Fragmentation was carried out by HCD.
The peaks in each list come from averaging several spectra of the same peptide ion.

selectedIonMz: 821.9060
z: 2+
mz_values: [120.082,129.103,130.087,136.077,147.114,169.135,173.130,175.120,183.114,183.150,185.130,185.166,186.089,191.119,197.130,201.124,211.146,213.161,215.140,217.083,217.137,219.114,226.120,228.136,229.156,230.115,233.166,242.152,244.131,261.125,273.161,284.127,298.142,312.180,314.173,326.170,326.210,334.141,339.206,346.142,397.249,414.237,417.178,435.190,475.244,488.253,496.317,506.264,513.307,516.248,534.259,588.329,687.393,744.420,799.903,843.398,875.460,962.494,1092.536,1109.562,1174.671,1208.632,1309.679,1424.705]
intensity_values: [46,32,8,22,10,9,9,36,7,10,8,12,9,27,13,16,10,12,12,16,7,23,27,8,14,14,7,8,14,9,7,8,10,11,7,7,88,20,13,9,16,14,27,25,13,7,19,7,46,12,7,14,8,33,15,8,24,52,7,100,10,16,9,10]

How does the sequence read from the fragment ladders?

The 2+ precursor at m/z 821.9060 corresponds to a neutral mass of 1641.797 Da.

The y ions, taken from the C-terminus, build up from water plus a proton (19.018):
y1 175.120: +156.102 = R
y2 312.180: +137.060 = H
y3 475.244: +163.064 = Y
y4 588.329: +113.085 = L/I
y5 687.393: +99.064 = V
y6 744.420: +57.027 = G
y7 875.460: +131.040 = M
y8 962.494: +87.034 = S
y9 1109.562: +147.068 = F
y10 1208.632: +99.070 = V
y11 1309.679: +101.047 = T
y12 1424.705: +115.026 = D
Remainder from the last y ion to MH+: 218.10 = tentatively A + F, order unknown

Starting from a proton (1.007), the b series reads from the N-terminus:
b2 219.114: +218.107 = tentatively A + F, order unknown
b3 334.141: +115.027 = D
b4 435.190: +101.049 = T
b5 534.259: +99.069 = V

Putting the steps together: <gap 218.107>DTVFSMGVLYHR. This is not a full sequence. Read L as L or I.

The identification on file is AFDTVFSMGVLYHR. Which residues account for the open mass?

- AF: calculated 218.106, observed 218.107
Its calculated mass is 1641.797 Da, and the precursor gives 1641.797.

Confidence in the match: high
Fragment assignments: 1109.562 is y9 | 962.494 is y8 | 120.082 is imm. F | 175.120 is y1 | 744.420 is y6 | 191.119 is a2 | 417.178 is b4-H2O | 435.190 is b4 | 875.460 is y7 | 219.114 is b2 | 136.077 is imm. Y | 334.141 is b3 | 1208.632 is y10 | 217.083 is internal DT | 201.124 is internal TV | 588.329 is y4 | 475.244 is y3 | 185.166 is internal VL-CO | 516.248 is b5-H2O | 213.161 is internal VL | 312.180 is y2 | 1424.705 is y12 | 173.130 is internal TV-CO | 1309.679 is y11 | 687.393 is y5 | 1092.536 is y9-NH3 | 183.114 is internal TV-H2O | 506.264 is a5 | 534.259 is b5